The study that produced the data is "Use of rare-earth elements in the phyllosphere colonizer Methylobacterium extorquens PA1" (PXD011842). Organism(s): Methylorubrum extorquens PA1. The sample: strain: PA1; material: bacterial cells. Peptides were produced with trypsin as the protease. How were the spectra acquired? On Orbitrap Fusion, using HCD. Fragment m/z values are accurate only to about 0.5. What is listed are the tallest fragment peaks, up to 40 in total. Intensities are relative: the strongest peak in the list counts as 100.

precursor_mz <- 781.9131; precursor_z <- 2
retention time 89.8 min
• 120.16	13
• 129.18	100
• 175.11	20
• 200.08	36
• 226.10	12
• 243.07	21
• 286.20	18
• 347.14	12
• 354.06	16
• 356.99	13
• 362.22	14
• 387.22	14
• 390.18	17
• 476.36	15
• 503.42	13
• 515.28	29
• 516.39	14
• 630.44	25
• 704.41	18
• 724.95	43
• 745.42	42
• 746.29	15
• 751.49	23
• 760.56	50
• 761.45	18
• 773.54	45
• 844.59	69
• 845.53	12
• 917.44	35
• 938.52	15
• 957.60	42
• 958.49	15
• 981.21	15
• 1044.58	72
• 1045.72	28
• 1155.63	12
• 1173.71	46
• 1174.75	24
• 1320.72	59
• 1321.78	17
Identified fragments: 175.11 y1; 515.28 y4; 630.44 y5; 745.42 y6; 844.59 y7; 957.60 y8; 1044.58 y9; 1173.71 y10; 1320.72 y11; 724.95 y12++; 243.07 b2; 390.18 b3; 286.20 y2-NH3; 1155.63 y10-H2O; 226.10 b2-NH3; 362.22 a3; 120.16 imm(F); 746.29 y6 isotope; 845.53 y7 isotope; 958.49 y8 isotope; 1045.72 y9 isotope; 1174.75 y10 isotope; 1321.78 y11 isotope
Proposed sequence: (+43.01)-AKFESLVDDLVQR [toss-up]; or AK(+43.01)FESLVDDLVQR [long shot]
Source protein: Chaperone protein DnaK (dnaK, A9W6R7); Precursor neutral mass: 1561.812 Da